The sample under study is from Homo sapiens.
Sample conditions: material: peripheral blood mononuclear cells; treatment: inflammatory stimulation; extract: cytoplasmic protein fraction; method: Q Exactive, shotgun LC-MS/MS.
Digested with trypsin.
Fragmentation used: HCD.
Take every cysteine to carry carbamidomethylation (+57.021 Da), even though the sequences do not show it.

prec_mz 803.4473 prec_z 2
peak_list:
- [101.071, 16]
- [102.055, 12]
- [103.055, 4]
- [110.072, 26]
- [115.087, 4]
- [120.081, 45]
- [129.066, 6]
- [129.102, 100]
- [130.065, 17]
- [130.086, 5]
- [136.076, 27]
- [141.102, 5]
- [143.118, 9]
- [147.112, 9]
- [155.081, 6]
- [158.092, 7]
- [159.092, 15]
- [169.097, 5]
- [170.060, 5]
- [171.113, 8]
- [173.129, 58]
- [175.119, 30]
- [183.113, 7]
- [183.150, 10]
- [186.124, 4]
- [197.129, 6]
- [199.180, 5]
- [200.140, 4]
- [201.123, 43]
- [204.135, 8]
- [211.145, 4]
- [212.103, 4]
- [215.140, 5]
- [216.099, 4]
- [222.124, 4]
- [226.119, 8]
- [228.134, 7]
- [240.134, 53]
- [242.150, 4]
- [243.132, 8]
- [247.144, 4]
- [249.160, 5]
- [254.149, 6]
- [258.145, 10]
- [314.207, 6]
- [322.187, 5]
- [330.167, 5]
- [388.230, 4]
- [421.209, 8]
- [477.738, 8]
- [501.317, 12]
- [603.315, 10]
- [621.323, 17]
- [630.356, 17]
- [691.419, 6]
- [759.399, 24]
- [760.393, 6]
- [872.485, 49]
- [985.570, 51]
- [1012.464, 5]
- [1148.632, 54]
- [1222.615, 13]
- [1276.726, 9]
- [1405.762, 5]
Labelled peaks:
- y1 +R, 175.119
- y3 +NV, 388.230
- y4 +L, 501.317
- y5 +E, 630.356
- y6 +E, 759.399
- y7 +I, 872.485
- y8 +I, 985.570
- y9 +Y, 1148.632
- y10 +K, 1276.726
- y11 +E, 1405.762
- b2 +SL, 201.123
- b3 +E, 330.167
- b5 +KY, 621.323
- y1-NH3, 158.092
- b2-H2O, 183.113
- b5-H2O, 603.315
- a2, 173.129
- LN-CO internal, 200.140
- LE-CO internal, 215.140
- LN internal, 228.134
- EK-H2O internal, 240.134
- LE internal, 243.132
- EK internal, 258.145
- EKY internal, 421.209
- E immonium, 102.055
- Y immonium, 136.076
Best match: SLEKYIIEELNVR
Estimated confidence: secure, 99%
Modified residues: none
Bonds covered: 10 of 12
Protein: Isoleucine--tRNA ligase, cytoplasmic (IARS1, P41252)
Residues: 865-877
Taxon: Homo sapiens
Neutral mass: 1604.880 Da